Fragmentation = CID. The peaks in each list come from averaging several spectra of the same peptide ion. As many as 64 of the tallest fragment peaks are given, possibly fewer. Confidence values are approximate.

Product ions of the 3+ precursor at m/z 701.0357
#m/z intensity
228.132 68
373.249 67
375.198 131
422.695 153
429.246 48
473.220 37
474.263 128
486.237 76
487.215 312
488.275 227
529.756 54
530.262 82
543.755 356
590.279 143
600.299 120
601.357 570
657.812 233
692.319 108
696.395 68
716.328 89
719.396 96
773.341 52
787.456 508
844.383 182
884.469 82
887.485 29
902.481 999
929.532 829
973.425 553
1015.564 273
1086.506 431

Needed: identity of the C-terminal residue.
R, that is, arginine.

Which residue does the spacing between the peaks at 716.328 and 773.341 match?
The interval measures 57.013 and matches glycine (G), residue mass 57.021.

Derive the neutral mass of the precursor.
2100.085 Da. Working: subtract the proton mass 1.00728 from the m/z, then multiply by 3.

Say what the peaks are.
y3: 373.249
b8²⁺: 422.695
b4: 486.237
b9²⁺: 487.215
y4: 488.275
b10²⁺: 543.755
b11²⁺: 600.299
y5: 601.357
b12²⁺: 657.812
b13-H2O²⁺: 692.319
b6: 716.328
b7: 773.341
y7: 787.456
b8: 844.383
y8-H2O: 884.469
y8: 902.481
b9: 973.425
y9: 1015.564
b10: 1086.506

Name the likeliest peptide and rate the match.
KGHYTEGAELIDSVLDVVR - 99%

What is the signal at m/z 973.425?
m/z 973.425 corresponds to b9, i.e. the first 9 residues (KGHYTEGAE), charge 1+.

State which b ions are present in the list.
b4, b6, b7, b8, b9, b10, b11 and b12.

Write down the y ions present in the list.
y3, y4, y5, y7, y8 and y9.

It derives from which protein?
Tubulin beta-3 chain (TUBB3, Q43695), residues 103 to 121; it is shared, with other genes numbering 7.